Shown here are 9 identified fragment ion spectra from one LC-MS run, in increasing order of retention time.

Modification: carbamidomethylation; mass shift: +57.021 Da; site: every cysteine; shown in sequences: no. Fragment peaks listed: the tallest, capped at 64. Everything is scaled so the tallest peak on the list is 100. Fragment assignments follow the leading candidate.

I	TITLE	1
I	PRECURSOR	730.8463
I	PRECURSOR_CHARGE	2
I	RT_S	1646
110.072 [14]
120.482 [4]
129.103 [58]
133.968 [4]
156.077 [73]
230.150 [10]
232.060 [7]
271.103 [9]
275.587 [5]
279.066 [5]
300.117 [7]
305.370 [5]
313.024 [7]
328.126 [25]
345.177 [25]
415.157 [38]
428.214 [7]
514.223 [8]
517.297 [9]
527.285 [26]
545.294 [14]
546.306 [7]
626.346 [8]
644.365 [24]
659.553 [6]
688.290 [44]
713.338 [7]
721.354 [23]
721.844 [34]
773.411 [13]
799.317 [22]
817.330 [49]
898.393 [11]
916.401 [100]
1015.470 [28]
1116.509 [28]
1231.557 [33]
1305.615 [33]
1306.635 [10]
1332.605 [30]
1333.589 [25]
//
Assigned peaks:
  156.077 y1 +H
  271.103 y2 +D
  328.126 y3 +G
  415.157 y4 +S
  514.223 y5 +V
  688.290 y7 +SS
  817.330 y8 +E
  916.401 y9 +V
  1015.470 y10 +V
  1116.509 y11 +T
  1231.557 y12 +D
  1332.605 y13 +T
  230.150 b2 +KT
  345.177 b3 +D
  545.294 b5 +TV
  644.365 b6 +V
  773.411 b7 +E
  1305.615 b13
  799.317 y8-H2O
  898.393 y9-H2O
  428.214 b4-H2O
  527.285 b5-H2O
  626.346 b6-H2O
  517.297 a5
  721.844 precursor-H2O++
  110.072 imm(H)
Best match: KTDTVVESSVSGDH (prob. 99%)
Modifications: none
Intensity explained: 80%

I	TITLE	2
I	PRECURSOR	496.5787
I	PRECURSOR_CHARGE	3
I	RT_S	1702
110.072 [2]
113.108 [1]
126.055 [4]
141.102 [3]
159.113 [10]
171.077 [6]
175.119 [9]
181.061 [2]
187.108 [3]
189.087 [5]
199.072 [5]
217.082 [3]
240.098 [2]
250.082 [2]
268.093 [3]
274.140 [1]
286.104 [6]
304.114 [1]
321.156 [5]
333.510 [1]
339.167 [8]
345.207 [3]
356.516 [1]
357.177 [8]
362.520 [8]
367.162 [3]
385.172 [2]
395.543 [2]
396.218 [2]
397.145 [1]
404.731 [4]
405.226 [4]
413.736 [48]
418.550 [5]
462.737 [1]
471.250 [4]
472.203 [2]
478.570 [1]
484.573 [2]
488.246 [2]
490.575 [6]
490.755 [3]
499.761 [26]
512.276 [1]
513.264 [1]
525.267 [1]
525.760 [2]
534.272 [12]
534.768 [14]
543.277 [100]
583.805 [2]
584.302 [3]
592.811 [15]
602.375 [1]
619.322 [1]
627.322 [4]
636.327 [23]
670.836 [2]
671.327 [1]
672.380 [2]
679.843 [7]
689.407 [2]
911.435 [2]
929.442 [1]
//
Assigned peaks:
  175.119 y1 +R
  602.375 y5
  689.407 y6 +S
  345.207 y6++
  413.736 y7++ +H
  471.250 y8++ +D
  499.761 y9++ +G
  543.277 y10++ +S
  592.811 y11++ +V
  395.543 y11+++
  636.327 y12++ +S
  679.843 y13++ +S
  217.082 b2 +ES
  304.114 b3 +S
  672.380 y6-NH3
  404.731 y7-H2O++
  405.226 y7-NH3++
  462.737 y8-NH3++
  490.755 y9-H2O++
  534.272 y10-H2O++
  534.768 y10-NH3++
  583.805 y11-H2O++
  584.302 y11-NH3++
  627.322 y12-H2O++
  670.836 y13-H2O++
  671.327 y13-NH3++
  199.072 b2-H2O
  286.104 b3-H2O
  385.172 b4-H2O
  472.203 b5-H2O
  189.087 a2
  490.575 precursor-H2O+++
  159.113 internal SV-CO
  187.108 internal SV
  274.140 internal SSV
  397.145 internal SGDH
  110.072 imm(H)
Best match: ESSVSGDHSGTLRR (prob. 99%)
Modifications: none
Intensity explained: 81%

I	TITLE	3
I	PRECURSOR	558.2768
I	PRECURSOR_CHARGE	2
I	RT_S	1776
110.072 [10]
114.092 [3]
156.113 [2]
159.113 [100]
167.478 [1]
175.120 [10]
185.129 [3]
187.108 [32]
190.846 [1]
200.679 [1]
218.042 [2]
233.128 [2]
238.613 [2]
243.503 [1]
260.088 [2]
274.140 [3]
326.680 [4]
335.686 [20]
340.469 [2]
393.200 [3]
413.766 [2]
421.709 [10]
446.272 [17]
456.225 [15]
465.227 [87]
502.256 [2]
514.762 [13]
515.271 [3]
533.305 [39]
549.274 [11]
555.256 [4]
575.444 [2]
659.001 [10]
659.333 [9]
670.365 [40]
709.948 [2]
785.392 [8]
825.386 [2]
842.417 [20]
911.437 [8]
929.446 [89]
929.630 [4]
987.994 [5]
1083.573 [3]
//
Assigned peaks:
  175.120 y1 +R
  446.272 y4 +GTL
  533.305 y5 +S
  670.365 y6 +H
  335.686 y6++
  785.392 y7 +D
  393.200 y7++
  842.417 y8 +G
  421.709 y8++
  929.446 y9 +S
  465.227 y9++
  514.762 y10++ +V
  187.108 b2 +SV
  274.140 b3 +S
  326.680 y6-H2O++
  825.386 y8-NH3
  911.437 y9-H2O
  456.225 y9-H2O++
  159.113 a2
  549.274 precursor-H2O++
  260.088 internal SGD
  110.072 imm(H)
Best match: SVSGDHSGTLR (prob. 99%)
Modifications: none
Intensity explained: 89%

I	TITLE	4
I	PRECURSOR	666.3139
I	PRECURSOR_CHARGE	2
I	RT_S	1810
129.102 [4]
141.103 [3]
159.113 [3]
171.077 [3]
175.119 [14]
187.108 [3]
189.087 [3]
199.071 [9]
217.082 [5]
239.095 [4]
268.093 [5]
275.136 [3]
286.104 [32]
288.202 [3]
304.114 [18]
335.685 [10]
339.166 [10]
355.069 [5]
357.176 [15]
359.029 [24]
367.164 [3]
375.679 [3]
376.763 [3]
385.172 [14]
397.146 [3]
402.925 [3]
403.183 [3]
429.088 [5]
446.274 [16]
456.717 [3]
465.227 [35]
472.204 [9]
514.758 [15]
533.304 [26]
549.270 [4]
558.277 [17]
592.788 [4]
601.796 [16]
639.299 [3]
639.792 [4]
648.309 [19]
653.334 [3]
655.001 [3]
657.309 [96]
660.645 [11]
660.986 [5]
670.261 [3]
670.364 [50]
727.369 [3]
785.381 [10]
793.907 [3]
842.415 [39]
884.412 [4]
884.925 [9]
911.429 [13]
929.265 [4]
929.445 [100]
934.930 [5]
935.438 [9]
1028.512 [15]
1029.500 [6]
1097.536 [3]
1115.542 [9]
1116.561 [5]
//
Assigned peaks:
  175.119 y1 +R
  288.202 y2 +L
  446.274 y4 +GT
  533.304 y5 +S
  670.364 y6 +H
  335.685 y6++
  785.381 y7 +D
  842.415 y8 +G
  929.445 y9 +S
  465.227 y9++
  1028.512 y10 +V
  514.758 y10++
  1115.542 y11 +S
  558.277 y11++
  601.796 y12++ +S
  217.082 b2 +ES
  304.114 b3 +S
  403.183 b4 +V
  653.334 y6-NH3
  911.429 y9-H2O
  456.717 y9-NH3++
  1097.536 y11-H2O
  549.270 y11-H2O++
  592.788 y12-H2O++
  199.071 b2-H2O
  286.104 b3-H2O
  385.172 b4-H2O
  472.204 b5-H2O
  189.087 a2
  657.309 precursor-H2O++
  159.113 internal SV-CO
  187.108 internal SV
  397.146 internal SGDH
Best match: ESSVSGDHSGTLR (prob. 99%)
Modifications: none
Intensity explained: 76%

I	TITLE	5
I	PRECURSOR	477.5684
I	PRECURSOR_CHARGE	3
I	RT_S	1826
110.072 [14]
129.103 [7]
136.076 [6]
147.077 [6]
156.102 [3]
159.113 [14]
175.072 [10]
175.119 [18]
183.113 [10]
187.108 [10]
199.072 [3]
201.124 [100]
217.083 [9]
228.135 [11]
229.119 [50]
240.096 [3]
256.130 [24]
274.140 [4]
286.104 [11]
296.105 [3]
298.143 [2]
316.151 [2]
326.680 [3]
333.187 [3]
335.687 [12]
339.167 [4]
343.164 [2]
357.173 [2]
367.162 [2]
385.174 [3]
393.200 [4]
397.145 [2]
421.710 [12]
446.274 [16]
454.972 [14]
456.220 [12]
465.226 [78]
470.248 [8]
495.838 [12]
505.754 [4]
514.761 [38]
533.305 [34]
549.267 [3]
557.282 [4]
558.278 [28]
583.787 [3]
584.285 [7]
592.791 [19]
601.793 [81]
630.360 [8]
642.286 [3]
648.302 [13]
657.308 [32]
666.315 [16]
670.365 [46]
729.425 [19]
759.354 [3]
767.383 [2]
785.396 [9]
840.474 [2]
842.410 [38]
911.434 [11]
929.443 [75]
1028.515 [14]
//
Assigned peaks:
  175.119 y1 +R
  446.274 y4 +GTL
  533.305 y5 +S
  670.365 y6 +H
  335.687 y6++
  785.396 y7 +D
  393.200 y7++
  842.410 y8 +G
  421.710 y8++
  929.443 y9 +S
  465.226 y9++
  1028.515 y10 +V
  514.761 y10++
  558.278 y11++ +S
  601.793 y12++ +S
  666.315 y13++ +E
  229.119 b2 +VE
  316.151 b3 +S
  326.680 y6-H2O++
  767.383 y7-H2O
  911.434 y9-H2O
  456.220 y9-H2O++
  505.754 y10-H2O++
  549.267 y11-H2O++
  592.791 y12-H2O++
  657.308 y13-H2O++
  298.143 b3-H2O
  385.174 b4-H2O
  201.124 a2
  147.077 internal SS-CO
  159.113 internal SV-CO
  175.072 internal SS
  187.108 internal SV
  199.072 internal ES-H2O
  217.083 internal ES
  256.130 internal SSV-H2O
  274.140 internal SSV
  397.145 internal SGDH
  110.072 imm(H)
Best match: VESSVSGDHSGTLR (prob. 99%)
Modifications: none
Intensity explained: 84%

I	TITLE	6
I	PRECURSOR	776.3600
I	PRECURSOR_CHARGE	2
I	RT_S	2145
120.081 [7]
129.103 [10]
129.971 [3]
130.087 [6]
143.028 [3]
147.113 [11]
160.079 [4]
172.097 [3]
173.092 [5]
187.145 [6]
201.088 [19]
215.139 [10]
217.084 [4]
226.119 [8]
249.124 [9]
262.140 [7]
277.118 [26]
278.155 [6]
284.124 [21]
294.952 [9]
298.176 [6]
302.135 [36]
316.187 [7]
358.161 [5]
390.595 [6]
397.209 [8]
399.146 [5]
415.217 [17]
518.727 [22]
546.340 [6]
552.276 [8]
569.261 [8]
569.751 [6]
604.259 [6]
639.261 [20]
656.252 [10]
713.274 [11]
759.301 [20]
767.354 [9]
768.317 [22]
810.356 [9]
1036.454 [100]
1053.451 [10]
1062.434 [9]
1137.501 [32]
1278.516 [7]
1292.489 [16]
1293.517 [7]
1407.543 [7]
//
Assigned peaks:
  147.113 y1 +K
  278.155 y2 +M
  552.276 y4 +HH
  810.356 y6 +EE
  1036.454 y8 +PE
  518.727 y8++
  201.088 b2 +AE
  302.135 b3 +T
  415.217 b4 +L
  1137.501 b10
  569.261 b10++
  129.103 y1-H2O
  130.087 y1-NH3
  284.124 b3-H2O
  397.209 b4-H2O
  173.092 a2
  767.354 precursor-H2O++
  187.145 internal TL-CO
  215.139 internal TL
  298.176 internal TLT-H2O
  316.187 internal TLT
Best match: AETLTPEEEHHMK (prob. 99%)
Modifications: none
Intensity explained: 58%

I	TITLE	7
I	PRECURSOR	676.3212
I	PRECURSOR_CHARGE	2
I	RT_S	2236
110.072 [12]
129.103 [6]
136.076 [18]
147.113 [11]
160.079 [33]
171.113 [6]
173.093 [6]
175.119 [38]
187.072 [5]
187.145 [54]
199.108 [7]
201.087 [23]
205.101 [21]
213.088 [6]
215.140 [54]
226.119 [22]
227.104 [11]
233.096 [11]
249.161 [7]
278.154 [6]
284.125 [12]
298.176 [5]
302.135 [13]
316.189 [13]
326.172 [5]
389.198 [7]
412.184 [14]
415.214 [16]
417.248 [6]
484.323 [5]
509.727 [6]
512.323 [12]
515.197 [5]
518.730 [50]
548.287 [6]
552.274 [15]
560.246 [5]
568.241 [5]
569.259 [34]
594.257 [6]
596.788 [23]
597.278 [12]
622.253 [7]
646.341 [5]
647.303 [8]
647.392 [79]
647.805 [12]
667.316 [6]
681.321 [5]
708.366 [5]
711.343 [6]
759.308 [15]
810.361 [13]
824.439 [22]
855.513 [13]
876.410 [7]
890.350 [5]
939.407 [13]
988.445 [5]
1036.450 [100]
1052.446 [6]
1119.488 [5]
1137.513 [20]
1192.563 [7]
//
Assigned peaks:
  147.113 y1 +K
  278.154 y2 +M
  415.214 y3 +H
  552.274 y4 +H
  681.321 y5 +E
  810.361 y6 +E
  939.407 y7 +E
  1036.450 y8 +P
  518.730 y8++
  1137.513 y9 +T
  569.259 y9++
  215.140 b2 +TL
  316.189 b3 +T
  129.103 y1-H2O
  509.727 y8-H2O++
  1119.488 y9-H2O
  560.246 y9-H2O++
  298.176 b3-H2O
  594.257 b10-H2O++
  187.145 a2
  667.316 precursor-H2O++
  171.113 internal TP-CO
  199.108 internal TP
  227.104 internal PE
  622.253 internal PEEEH
  759.308 internal PEEEHH
  110.072 imm(H)
Best match: TLTPEEEHHMK (prob. 99%)
Modifications: none
Intensity explained: 50%

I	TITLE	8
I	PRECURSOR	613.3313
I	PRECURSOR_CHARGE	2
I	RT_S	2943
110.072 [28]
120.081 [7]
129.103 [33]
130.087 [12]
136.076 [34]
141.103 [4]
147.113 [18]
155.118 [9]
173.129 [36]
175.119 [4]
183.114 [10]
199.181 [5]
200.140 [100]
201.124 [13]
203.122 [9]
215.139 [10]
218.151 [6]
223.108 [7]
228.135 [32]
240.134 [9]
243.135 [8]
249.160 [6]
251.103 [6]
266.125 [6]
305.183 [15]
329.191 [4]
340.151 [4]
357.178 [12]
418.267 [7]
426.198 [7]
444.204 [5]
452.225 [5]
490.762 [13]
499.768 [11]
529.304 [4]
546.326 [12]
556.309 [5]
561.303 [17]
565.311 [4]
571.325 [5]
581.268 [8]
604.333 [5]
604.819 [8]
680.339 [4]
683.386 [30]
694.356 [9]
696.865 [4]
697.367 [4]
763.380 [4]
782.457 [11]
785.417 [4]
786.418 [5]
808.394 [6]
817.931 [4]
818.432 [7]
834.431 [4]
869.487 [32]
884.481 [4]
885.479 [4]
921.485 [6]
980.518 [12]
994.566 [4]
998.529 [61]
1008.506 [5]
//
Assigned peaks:
  147.113 y1 +K
  218.151 y2 +A
  305.183 y3 +S
  418.267 y4 +I
  546.326 y5 +Q
  683.386 y6 +H
  782.457 y7 +V
  869.487 y8 +S
  998.529 y9 +E
  499.768 y9++
  556.309 y10++ +I
  228.135 b2 +NI
  357.178 b3 +E
  680.339 b6 +SVH
  808.394 b7 +Q
  921.485 b8 +I
  1008.506 b9 +S
  129.103 y1-H2O
  130.087 y1-NH3
  201.124 y2-NH3
  529.304 y5-NH3
  980.518 y9-H2O
  490.762 y9-H2O++
  340.151 b3-NH3
  426.198 b4-H2O
  200.140 a2
  604.333 precursor-H2O++
  604.819 precursor-NH3++
  215.139 internal IE-CO
  243.135 internal IE
  266.125 internal HQ
  452.225 internal SVHQ
  110.072 imm(H)
Best match: NIESVHQISAK (prob. 99%)
Modifications: none
Intensity explained: 69%

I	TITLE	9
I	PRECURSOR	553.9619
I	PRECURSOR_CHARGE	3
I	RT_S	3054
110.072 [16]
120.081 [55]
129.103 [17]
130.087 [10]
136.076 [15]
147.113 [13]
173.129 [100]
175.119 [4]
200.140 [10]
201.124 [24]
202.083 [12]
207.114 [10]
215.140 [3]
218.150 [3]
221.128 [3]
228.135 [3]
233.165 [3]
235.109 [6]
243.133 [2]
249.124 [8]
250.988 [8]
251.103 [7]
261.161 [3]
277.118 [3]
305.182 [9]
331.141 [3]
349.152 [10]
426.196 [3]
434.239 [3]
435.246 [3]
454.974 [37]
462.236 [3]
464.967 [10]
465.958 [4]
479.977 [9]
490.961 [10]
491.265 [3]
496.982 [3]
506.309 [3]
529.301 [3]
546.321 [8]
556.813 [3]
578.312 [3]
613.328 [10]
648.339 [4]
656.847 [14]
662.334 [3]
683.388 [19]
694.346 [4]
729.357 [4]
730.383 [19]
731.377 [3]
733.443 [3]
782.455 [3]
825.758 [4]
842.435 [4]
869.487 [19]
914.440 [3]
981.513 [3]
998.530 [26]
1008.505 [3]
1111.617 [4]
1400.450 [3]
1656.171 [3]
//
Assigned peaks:
  147.113 y1 +K
  218.150 y2 +A
  305.182 y3 +S
  546.321 y5 +QI
  683.388 y6 +H
  782.455 y7 +V
  869.487 y8 +S
  435.246 y8++
  998.530 y9 +E
  1111.617 y10 +I
  613.328 y11++ +N
  656.847 y12++ +S
  730.383 y13++ +F
  201.124 b2 +SL
  129.103 y1-H2O
  130.087 y1-NH3
  200.140 y2-H2O
  529.301 y5-NH3
  981.513 y9-NH3
  648.339 y12-NH3++
  173.129 a2
  202.083 internal SN
  207.114 internal FS-CO
  215.140 internal IE-CO
  228.135 internal NI
  233.165 internal LF-CO
  235.109 internal FS
  243.133 internal IE
  261.161 internal LF
  331.141 internal FSN-H2O
  349.152 internal FSN
  462.236 internal LFSN
  110.072 imm(H)
  120.081 imm(F)
Best match: SLFSNIESVHQISAK (prob. 99%)
Modifications: none
Intensity explained: 72%

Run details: Biological source: Homo sapiens. Method used for fragmentation: HCD.